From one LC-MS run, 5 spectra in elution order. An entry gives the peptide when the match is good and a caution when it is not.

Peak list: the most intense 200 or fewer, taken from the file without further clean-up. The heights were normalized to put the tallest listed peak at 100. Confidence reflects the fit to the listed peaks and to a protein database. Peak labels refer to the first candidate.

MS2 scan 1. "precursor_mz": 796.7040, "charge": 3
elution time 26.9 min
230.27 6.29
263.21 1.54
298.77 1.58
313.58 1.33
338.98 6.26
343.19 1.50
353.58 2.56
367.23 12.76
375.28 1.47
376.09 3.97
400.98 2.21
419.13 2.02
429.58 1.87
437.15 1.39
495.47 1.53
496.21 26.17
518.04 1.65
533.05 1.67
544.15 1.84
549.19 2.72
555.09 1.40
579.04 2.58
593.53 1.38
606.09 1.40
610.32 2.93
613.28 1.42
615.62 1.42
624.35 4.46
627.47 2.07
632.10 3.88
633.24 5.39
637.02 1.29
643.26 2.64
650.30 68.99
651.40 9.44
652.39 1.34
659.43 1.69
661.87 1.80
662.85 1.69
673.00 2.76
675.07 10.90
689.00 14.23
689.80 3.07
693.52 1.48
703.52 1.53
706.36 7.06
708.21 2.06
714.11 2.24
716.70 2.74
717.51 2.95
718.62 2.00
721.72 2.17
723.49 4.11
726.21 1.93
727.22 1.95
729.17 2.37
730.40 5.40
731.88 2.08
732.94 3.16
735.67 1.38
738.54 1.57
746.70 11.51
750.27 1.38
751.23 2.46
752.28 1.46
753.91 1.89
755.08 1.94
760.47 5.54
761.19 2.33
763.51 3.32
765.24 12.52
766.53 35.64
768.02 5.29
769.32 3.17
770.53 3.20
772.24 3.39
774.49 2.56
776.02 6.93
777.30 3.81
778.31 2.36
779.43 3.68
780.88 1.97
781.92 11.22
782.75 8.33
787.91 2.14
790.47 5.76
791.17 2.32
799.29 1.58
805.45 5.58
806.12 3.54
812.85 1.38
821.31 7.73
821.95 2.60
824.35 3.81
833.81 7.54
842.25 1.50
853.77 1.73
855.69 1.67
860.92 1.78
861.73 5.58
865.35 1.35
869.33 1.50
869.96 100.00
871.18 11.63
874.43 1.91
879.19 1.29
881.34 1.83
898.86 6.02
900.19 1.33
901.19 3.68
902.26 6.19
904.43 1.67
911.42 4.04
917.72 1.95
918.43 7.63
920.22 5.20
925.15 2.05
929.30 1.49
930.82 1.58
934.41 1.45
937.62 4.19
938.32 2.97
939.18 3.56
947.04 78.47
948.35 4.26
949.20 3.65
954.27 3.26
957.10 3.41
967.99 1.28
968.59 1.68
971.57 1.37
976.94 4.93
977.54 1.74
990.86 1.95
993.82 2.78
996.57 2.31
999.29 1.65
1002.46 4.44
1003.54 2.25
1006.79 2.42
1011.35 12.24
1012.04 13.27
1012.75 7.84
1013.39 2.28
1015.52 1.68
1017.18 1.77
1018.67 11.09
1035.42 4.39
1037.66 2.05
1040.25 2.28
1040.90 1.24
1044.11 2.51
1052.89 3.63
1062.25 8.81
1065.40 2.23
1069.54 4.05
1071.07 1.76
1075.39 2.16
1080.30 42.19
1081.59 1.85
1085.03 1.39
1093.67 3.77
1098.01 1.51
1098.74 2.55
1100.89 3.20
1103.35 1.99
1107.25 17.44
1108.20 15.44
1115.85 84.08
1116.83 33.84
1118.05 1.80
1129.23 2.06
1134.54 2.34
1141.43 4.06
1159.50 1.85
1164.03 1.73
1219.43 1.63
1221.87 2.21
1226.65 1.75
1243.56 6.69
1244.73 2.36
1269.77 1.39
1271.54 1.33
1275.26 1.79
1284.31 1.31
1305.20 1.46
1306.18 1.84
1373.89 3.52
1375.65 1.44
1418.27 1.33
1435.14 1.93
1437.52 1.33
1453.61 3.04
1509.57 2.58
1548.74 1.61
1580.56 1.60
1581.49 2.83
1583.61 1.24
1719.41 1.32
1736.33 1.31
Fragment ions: -
Candidate peptides: unknown

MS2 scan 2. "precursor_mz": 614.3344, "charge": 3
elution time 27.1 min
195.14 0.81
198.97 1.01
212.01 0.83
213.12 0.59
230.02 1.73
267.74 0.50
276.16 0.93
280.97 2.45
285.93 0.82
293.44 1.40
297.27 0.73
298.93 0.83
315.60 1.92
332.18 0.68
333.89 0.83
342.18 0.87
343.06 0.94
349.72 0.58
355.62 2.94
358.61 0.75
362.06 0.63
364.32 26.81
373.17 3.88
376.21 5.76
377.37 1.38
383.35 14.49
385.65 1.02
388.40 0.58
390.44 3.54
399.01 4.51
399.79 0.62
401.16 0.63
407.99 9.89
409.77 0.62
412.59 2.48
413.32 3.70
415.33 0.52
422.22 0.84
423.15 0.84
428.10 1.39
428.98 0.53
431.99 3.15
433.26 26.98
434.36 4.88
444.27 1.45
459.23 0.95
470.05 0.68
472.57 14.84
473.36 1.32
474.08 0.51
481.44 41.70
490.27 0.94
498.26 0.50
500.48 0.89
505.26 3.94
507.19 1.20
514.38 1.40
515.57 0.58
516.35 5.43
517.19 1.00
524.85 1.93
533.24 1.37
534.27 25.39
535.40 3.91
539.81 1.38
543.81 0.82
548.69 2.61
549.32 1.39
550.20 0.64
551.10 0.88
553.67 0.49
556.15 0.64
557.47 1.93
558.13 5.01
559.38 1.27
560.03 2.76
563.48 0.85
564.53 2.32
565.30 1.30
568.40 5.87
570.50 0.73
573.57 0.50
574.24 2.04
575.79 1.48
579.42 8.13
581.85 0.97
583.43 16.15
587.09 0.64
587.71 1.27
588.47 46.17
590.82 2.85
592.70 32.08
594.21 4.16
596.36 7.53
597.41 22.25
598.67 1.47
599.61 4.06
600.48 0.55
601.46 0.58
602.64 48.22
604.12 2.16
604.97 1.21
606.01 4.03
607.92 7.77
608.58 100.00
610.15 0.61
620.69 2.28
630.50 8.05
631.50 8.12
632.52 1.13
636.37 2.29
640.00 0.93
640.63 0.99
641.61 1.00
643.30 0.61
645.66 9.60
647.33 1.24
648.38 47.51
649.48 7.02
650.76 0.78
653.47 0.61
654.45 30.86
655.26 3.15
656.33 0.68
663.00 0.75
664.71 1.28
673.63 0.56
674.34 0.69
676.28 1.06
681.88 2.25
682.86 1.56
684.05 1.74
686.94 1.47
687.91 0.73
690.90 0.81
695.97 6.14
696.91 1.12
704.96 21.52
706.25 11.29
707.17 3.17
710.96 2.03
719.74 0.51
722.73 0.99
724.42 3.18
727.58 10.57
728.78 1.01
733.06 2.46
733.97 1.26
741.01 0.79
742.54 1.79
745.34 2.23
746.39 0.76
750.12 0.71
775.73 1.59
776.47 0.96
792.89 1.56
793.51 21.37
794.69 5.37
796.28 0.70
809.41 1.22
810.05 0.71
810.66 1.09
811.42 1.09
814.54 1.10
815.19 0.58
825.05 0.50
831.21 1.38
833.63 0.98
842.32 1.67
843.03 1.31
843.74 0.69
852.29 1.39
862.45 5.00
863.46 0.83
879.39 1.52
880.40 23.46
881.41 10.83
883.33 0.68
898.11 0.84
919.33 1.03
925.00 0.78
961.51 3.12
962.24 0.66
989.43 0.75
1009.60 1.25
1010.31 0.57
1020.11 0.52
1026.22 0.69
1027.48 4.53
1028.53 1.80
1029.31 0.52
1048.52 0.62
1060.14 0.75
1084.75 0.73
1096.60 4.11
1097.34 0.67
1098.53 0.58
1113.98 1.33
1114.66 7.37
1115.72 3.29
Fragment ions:
376.21 → y_1
433.26 → y_2
534.27 → y_3
648.38 → y_4
745.34 → y_5
373.17 → y_5^2
407.99 → y_6^2
961.51 → y_7
481.44 → y_7^2
568.40 → y_9^2
706.25 → b_4
793.51 → b_5
880.40 → b_6
1027.48 → b_7
1096.60 → b_8
548.69 → b_8^2
597.41 → b_9^2
654.45 → b_10^2
704.96 → b_11^2
862.45 → b_6-H2O
505.26 → b_7-H2O^2
588.47 → b_9-H2O^2
608.58 → parent-H2O^3
377.37 → y_1 M+1
434.36 → y_2 M+1
535.40 → y_3 M+1
649.48 → y_4 M+1
707.17 → b_4 M+1
746.39 → y_5 M+1
794.69 → b_5 M+1
863.46 → b_6-H2O M+1
881.41 → b_6 M+1
1028.53 → b_7 M+1
Candidate peptides:
- (tmt)-LTFDSSFS(-h2o)PNTGK(tmt) - leaning

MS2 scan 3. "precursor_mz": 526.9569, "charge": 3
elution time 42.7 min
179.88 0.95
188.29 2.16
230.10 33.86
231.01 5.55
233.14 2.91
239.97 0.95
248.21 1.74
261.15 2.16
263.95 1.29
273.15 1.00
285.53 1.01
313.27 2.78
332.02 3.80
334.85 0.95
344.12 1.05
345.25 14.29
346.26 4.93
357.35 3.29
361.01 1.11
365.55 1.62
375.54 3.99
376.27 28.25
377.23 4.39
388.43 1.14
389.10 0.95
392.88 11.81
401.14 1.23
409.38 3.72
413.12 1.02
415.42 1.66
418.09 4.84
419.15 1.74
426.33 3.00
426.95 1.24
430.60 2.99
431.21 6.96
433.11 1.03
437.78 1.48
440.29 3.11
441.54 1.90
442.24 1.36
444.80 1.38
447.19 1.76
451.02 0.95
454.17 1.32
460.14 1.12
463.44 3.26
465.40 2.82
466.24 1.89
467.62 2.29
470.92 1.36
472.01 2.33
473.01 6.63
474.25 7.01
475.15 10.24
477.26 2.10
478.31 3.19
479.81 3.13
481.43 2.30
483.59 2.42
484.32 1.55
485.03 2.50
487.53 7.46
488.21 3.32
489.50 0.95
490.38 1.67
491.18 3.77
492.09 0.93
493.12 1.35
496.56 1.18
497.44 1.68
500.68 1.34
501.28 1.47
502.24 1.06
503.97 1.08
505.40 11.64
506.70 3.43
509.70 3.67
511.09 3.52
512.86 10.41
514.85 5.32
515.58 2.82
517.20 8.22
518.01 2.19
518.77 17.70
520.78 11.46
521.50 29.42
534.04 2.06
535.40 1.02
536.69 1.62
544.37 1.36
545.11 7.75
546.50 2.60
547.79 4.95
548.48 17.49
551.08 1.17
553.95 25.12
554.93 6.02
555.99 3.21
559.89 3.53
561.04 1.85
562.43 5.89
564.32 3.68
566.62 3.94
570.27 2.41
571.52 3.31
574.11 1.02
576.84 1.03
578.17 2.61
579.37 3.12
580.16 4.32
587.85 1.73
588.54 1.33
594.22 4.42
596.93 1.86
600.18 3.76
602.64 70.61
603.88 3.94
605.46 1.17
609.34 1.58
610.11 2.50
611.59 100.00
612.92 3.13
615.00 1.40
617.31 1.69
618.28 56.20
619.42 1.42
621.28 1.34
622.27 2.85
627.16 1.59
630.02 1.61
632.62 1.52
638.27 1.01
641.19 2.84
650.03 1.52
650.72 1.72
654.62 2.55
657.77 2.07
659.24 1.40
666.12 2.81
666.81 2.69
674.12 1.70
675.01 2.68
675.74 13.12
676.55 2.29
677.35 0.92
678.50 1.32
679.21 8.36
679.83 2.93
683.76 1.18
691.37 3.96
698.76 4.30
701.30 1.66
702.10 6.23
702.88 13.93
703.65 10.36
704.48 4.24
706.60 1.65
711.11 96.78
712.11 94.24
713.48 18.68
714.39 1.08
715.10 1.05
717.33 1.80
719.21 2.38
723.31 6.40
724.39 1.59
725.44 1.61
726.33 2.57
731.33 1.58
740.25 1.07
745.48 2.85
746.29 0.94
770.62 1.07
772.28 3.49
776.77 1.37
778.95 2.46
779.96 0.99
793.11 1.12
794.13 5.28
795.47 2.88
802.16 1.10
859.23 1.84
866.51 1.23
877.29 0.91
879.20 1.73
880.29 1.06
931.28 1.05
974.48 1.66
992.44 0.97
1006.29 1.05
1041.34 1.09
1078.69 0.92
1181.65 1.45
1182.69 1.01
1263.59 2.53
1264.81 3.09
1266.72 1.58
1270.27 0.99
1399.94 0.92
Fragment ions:
376.27 → y_1
713.48 → y_4
357.35 → y_4^2
618.28 → y_8^2
345.25 → b_1
602.64 → b_8^2
474.25 → b_2-H2O
377.23 → y_1 M+1
714.39 → y_4 M+1
Candidate peptides:
- (tmt)-DFINFISDK(tmt), carrying a sodium ion in place of a proton (+21.982 Da) at an undetermined site - tentative

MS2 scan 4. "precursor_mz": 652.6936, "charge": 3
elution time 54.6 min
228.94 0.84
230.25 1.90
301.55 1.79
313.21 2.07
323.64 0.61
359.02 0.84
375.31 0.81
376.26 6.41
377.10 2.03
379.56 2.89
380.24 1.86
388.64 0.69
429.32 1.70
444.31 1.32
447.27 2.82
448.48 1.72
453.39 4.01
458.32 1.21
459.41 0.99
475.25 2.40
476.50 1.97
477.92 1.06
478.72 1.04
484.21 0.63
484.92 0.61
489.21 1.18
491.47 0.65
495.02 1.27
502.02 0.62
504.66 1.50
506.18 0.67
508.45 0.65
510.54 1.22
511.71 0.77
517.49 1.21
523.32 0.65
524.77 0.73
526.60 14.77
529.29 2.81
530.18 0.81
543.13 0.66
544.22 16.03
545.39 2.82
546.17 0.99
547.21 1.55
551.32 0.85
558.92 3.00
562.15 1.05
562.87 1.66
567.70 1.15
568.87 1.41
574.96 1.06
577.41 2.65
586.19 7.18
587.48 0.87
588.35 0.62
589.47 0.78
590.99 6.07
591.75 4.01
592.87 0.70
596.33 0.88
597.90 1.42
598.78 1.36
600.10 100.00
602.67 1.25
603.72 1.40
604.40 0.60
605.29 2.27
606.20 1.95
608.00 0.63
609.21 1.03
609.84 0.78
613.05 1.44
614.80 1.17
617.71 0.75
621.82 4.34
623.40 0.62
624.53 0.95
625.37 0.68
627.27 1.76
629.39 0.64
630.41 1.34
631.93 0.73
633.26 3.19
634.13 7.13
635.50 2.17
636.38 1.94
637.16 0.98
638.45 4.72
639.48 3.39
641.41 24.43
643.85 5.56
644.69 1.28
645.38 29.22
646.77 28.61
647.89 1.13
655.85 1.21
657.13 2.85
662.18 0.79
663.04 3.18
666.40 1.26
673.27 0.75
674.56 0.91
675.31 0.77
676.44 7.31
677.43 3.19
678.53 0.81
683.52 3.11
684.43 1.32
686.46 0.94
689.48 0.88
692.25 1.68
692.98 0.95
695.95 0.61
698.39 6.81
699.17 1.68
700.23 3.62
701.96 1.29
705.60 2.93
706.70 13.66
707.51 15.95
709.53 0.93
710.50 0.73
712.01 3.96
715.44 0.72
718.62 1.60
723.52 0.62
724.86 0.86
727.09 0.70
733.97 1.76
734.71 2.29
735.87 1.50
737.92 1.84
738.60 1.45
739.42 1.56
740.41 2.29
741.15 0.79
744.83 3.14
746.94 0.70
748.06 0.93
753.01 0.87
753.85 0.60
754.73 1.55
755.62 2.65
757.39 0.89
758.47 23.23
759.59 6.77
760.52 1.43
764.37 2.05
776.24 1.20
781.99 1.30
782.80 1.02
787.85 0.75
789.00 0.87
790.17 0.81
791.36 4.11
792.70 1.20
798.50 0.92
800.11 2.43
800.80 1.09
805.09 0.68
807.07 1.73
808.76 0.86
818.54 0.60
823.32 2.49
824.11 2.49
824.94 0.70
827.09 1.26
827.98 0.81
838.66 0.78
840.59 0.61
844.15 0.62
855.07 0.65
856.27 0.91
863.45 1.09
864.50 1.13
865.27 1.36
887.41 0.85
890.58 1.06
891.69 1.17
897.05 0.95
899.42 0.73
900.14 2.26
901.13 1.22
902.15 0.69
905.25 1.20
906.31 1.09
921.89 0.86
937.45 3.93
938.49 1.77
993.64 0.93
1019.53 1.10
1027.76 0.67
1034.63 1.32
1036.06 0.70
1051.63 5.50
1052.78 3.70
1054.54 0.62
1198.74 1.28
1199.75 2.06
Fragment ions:
376.26 → y_1
447.27 → y_2
544.22 → y_3
645.38 → y_4
758.47 → y_5
453.39 → y_6^2
529.29 → b_3
676.44 → b_4
937.45 → b_6
1051.63 → b_7
526.60 → b_7^2
600.10 → b_8^2
706.70 → b_10^2
740.41 → y_5-H2O
646.77 → parent-H2O^3
377.10 → y_1 M+1
530.18 → b_3 M+1
545.39 → y_3 M+1
677.43 → b_4 M+1
759.59 → y_5 M+1
938.49 → b_6 M+1
1052.78 → b_7 M+1
Candidate peptides:
- (tmt)-EVAFFNNFLTD(-h2o)AK(tmt) - leaning
- (tmt)-EVAFFNNFLT(-h2o)DAK(tmt) - doubtful
Too few site-determining ions to place the modification firmly.
Protein's organism: Homo sapiens

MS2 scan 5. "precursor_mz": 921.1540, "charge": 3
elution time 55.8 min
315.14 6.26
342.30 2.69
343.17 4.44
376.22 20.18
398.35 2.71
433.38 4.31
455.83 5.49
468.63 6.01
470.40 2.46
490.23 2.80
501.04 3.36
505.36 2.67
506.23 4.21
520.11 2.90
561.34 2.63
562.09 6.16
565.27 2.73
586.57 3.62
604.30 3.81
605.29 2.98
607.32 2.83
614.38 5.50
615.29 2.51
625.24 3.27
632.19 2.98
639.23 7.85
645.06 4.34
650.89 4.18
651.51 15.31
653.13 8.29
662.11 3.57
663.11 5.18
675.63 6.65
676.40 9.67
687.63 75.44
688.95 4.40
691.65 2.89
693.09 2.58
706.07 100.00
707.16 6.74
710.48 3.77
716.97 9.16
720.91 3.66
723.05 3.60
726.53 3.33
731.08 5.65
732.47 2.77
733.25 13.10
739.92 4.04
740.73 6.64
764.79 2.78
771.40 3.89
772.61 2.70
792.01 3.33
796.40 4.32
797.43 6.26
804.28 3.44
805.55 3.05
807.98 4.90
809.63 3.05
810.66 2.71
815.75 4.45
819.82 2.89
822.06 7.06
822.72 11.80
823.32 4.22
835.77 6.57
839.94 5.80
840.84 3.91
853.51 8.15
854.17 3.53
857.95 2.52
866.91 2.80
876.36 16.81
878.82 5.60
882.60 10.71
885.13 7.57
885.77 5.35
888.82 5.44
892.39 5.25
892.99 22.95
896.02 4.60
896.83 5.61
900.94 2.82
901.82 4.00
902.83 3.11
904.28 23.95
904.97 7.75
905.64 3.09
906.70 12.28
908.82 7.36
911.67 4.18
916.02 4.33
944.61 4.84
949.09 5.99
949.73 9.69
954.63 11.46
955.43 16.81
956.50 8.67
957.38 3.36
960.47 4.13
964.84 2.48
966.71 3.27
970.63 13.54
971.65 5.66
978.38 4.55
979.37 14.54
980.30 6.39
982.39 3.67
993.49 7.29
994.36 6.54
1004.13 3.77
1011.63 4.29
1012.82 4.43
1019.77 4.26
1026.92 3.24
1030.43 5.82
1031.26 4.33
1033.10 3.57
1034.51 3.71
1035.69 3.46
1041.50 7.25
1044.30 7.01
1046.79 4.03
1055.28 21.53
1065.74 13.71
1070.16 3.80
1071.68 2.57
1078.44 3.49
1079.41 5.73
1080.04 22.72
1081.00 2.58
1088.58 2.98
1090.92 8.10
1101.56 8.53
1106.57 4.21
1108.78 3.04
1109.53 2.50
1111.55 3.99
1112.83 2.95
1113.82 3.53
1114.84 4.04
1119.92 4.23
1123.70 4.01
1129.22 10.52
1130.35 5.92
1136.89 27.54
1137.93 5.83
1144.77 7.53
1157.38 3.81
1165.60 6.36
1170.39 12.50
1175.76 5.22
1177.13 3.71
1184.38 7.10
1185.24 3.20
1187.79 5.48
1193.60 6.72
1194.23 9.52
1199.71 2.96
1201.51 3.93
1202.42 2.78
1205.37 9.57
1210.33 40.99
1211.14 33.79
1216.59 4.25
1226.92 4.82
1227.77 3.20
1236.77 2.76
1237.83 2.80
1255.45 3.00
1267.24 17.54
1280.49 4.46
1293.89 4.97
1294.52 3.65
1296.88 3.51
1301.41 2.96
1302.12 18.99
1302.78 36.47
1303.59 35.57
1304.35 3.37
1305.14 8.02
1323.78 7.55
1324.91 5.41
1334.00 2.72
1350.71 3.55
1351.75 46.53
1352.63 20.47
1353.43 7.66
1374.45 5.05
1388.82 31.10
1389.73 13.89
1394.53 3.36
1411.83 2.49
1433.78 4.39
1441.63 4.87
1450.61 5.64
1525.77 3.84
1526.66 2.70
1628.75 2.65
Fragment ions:
376.22 → y_1
505.36 → y_2
604.30 → y_3
822.72 → y_5
1323.78 → y_10
706.07 → y_11^2
1525.77 → y_12
876.36 → y_15^2
904.28 → y_16^2
955.43 → y_17^2
1055.28 → y_19^2
1136.89 → y_20^2
1210.33 → y_21^2
343.17 → b_1
853.51 → b_5
954.63 → b_6
1165.60 → b_9
1236.77 → b_10
1351.75 → b_11
676.40 → b_11^2
970.63 → b_17^2
1080.04 → b_19^2
1129.22 → b_20^2
1324.91 → y_10 M+1
1352.63 → b_11 M+1
1526.66 → y_12 M+1
Candidate peptides:
- (tmt)-IFYSITGPGADSPPEGVFAVEK(tmt) with a sodium ion in place of a proton (+21.982 Da) (unlocalised) - fairly confident
Protein's organism: Homo sapiens

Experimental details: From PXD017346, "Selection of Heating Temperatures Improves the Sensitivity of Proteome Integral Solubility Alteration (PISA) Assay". The sample is from Homo sapiens. Experimental condition: material: cell line lysate. The sample was digested using trypsin. The peptide ions were fragmented by CID; the mass spectrometer was Orbitrap Fusion. Expect fragment mass errors of up to 0.5 m/z.